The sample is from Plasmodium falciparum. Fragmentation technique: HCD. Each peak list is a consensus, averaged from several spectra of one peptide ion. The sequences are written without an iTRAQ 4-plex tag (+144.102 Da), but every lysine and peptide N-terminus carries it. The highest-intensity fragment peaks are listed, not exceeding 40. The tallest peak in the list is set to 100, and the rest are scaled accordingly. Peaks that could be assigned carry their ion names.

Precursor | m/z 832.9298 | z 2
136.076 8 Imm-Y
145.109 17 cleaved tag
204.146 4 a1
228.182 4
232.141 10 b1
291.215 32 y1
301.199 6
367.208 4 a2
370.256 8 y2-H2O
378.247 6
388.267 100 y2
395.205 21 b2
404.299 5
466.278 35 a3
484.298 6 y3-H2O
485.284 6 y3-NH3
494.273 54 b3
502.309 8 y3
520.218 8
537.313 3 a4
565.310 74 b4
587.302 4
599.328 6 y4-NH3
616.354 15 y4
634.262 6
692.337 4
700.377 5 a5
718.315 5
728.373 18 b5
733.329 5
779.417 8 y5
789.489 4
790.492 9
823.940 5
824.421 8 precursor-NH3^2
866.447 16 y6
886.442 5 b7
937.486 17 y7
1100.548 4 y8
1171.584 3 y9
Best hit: SYVAYASYNNPK
ID confidence: 99%
Next best: none
Mods: only the fixed ones
Monoisotopic mass: 1663.8450 Da